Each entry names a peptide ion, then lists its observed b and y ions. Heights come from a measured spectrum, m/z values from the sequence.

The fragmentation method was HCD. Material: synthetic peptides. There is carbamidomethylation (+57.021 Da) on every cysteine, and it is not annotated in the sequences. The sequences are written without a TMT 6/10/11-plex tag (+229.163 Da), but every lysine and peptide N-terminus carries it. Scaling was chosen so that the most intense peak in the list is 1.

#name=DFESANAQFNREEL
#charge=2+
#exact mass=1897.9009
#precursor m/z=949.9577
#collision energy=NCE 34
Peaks
132.102 <0.02> y1;
345.197 <0.72> b1;
390.187 <0.02> y3;
492.266 <0.19> b2;
546.288 <0.06> y4;
621.308 <0.38> b3;
660.331 <0.06> y5;
708.340 <0.21> b4;
755.368 <0.13> b11++;
779.377 <0.19> b5;
807.400 <0.09> y6;
819.889 <0.09> b12++;
884.410 <0.17> b13++;
893.420 <1.00> b6;
935.458 <0.06> y7;
964.457 <0.19> b7;
1006.495 <0.06> y8;
1092.516 <0.17> b8;
1120.538 <0.09> y9;
1191.575 <0.09> y10;
1239.584 <0.04> b9;
1278.607 <0.19> y11;
1353.627 <0.02> b10;
1407.650 <0.09> y12;
1554.718 <0.17> y13

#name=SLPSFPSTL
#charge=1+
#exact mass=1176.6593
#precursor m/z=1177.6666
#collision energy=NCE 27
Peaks
317.202 <0.10> b1;
417.234 <0.18> y4;
430.286 <0.52> b2;
527.339 <0.03> b3;
564.303 <0.05> y5;
614.371 <0.20> b4;
748.388 <0.42> y7;
761.440 <1.00> b5;
858.492 <0.02> b6;
861.472 <0.10> y8;
945.524 <0.06> b7;
1046.572 <0.11> b8

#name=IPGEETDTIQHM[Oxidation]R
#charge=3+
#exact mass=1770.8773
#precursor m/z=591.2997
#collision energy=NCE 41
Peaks
175.119 <0.22> y1;
230.110 <0.01> y3++;
322.154 <0.06> y2;
343.254 <1.00> b1;
440.307 <0.02> b2;
459.213 <0.12> y3;
497.328 <0.38> b3;
587.272 <0.16> y4;
626.371 <0.63> b4;
700.356 <0.05> y5;
755.414 <0.30> b5;
801.404 <0.02> y6;
856.461 <0.04> b6;
916.431 <0.01> y7;
971.488 <0.16> b7;
1072.536 <0.06> b8

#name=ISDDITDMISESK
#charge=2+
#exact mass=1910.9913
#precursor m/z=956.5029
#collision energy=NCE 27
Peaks
343.254 <0.71> b1;
376.276 <0.36> y1;
430.286 <0.15> b2;
463.308 <0.63> y2;
545.313 <1.00> b3;
592.350 <0.12> y3;
660.340 <0.98> b4;
679.382 <0.58> y4;
773.424 <0.35> b5;
792.466 <0.19> y5;
874.472 <0.18> b6;
923.507 <0.79> y6;
989.499 <0.82> b7;
1038.534 <0.13> y7;
1120.539 <0.21> b8;
1139.582 <0.24> y8;
1252.666 <0.31> y9;
1367.693 <0.27> y10;
1449.698 <0.10> b11;
1569.752 <0.11> y12

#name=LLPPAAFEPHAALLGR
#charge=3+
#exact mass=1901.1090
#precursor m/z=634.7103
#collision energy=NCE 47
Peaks
175.119 <0.10> y1;
232.140 <0.05> y2;
343.254 <0.50> b1;
345.224 <0.04> y3;
369.224 <0.08> y7++;
417.751 <0.01> y8++;
456.338 <1.00> b2;
458.309 <0.05> y4;
529.346 <0.17> y5;
553.391 <0.05> b3;
600.383 <0.28> y6;
721.481 <0.14> b5;
737.442 <0.08> y7;
792.518 <0.09> b6;
834.494 <0.15> y8;
963.537 <0.01> y9;
1110.605 <0.01> y10

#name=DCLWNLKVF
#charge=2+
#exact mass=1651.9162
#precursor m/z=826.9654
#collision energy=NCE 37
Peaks
345.197 <0.27> b1;
505.228 <0.28> b2;
618.312 <0.31> b3;
622.413 <0.28> y3;
694.892 <1.00> b7++;
735.497 <0.12> y4;
744.426 <0.39> b8++;
804.391 <0.25> b4;
849.540 <0.20> y5;
918.434 <0.37> b5;
1031.518 <0.21> b6;
1035.619 <0.14> y6;
1148.703 <0.05> y7;
1308.734 <0.08> y8

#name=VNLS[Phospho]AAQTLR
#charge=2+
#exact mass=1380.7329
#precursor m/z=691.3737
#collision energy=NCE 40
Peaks
175.119 <1.00> y1;
288.203 <0.17> y2;
329.239 <0.62> b1;
389.251 <0.12> y3;
443.282 <0.47> b2;
517.309 <0.08> y4;
556.366 <0.15> b3;
588.346 <0.10> y5;
659.383 <0.21> y6;
865.438 <0.02> b6

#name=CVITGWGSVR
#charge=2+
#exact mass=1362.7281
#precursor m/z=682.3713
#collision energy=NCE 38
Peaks
175.119 <1.00> y1;
274.187 <0.07> y2;
361.219 <0.05> y3;
390.201 <0.86> b1;
418.241 <0.06> y4;
489.269 <0.63> b2;
602.353 <0.59> b3;
604.320 <0.08> y5;
661.342 <0.29> y6;
703.401 <0.37> b4;
760.422 <0.55> b5;
762.389 <0.37> y7;
875.473 <0.50> y8;
946.502 <0.18> b6;
974.542 <0.44> y9;
1003.523 <0.19> b7;
1090.555 <0.24> b8;
1189.624 <0.11> b9

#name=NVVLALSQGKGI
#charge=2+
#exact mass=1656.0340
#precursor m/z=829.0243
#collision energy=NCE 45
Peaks
344.213 <1.00> b1;
443.282 <0.81> b2;
542.350 <0.63> b3;
546.381 <0.07> y3;
603.403 <0.14> y4;
655.434 <0.39> b4;
726.471 <0.25> b5;
731.461 <0.04> y5;
818.493 <0.12> y6;
839.555 <0.07> b6;
926.587 <0.02> b7;
931.577 <0.05> y7;
1002.615 <0.07> y8;
1115.699 <0.04> y9

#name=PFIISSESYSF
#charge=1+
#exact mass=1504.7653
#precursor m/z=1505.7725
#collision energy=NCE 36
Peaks
327.223 <0.03> b1;
474.291 <1.00> b2;
587.375 <0.86> b3;
700.460 <0.33> b4;
787.492 <0.18> b5;
874.524 <0.09> b6;
1003.566 <0.13> b7;
1090.598 <0.10> b8

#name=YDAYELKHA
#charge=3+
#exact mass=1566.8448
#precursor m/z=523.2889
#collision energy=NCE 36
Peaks
227.114 <0.48> y2;
292.690 <0.06> y3++;
349.232 <0.06> y4++;
393.234 <0.06> b1;
413.753 <0.02> y5++;
495.285 <0.03> y6++;
508.260 <0.45> b2;
530.803 <0.05> y7++;
579.298 <0.68> b3;
584.372 <0.28> y3;
588.317 <0.04> y8++;
671.376 <1.00> b7++;
697.456 <0.10> y4;
742.361 <0.48> b4;
826.498 <0.08> y5;
871.404 <0.61> b5;
984.488 <0.13> b6

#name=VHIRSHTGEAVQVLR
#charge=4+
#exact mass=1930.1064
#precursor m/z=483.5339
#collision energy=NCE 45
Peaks
175.119 <1.00> y1;
233.652 <0.07> b2++;
288.203 <0.27> y2;
320.529 <0.10> b6+++;
329.239 <0.31> b1;
354.212 <0.03> b7+++;
368.245 <0.11> b4++;
373.219 <0.07> b8+++;
387.271 <0.33> y3;
411.761 <0.07> b5++;
416.233 <0.02> b9+++;
466.298 <0.71> b2;
480.290 <0.37> b6++;
515.330 <0.54> y4;
530.814 <0.04> b7++;
559.325 <0.20> b8++;
579.382 <0.09> b3;
614.398 <0.13> y5;
623.846 <0.41> b9++;
659.365 <0.07> b10++;
685.436 <0.09> y6;
735.483 <0.02> b4;
814.478 <0.02> y7;
822.515 <0.02> b5;
871.500 <0.02> y8

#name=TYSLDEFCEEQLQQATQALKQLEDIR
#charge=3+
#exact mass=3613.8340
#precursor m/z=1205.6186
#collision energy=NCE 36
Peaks
175.119 <0.17> y1;
288.203 <1.00> y2;
331.218 <0.14> b1;
403.230 <0.08> y3;
494.281 <0.10> b2;
532.273 <0.05> y4;
565.840 <0.02> y7++;
581.313 <0.13> b3;
622.382 <0.03> y8++;
645.357 <0.06> y5;
657.901 <0.03> y9++;
694.397 <0.12> b4;
721.930 <0.02> y10++;
772.454 <0.05> y11++;
773.415 <0.10> y6;
807.972 <0.05> y12++;
809.424 <0.37> b5;
872.002 <0.04> y13++;
936.031 <0.05> y14++;
938.467 <0.32> b6;
992.573 <0.04> y15++;
1056.602 <0.04> y16++;
1085.535 <0.25> b7;
1121.124 <0.03> y17++;
1130.673 <0.08> y7;
1185.645 <0.02> y18++;
1243.757 <0.06> y8;
1245.566 <0.10> b8;
1265.660 <0.02> y19++;
1314.794 <0.08> y9;
1339.194 <0.03> y20++;
1374.609 <0.08> b9;
1403.716 <0.04> y21++;
1421.720 <0.02> b20++;
1442.853 <0.04> y10;
1485.750 <0.02> b21++;
1503.651 <0.08> b10;
1543.901 <0.07> y11;
1614.938 <0.06> y12;
1631.710 <0.07> b11;
1642.819 <0.01> y25++;
1664.326 <0.06> b24++;
1720.868 <0.02> b25++;
1742.996 <0.04> y13;
1744.794 <0.03> b12;
1871.055 <0.02> y14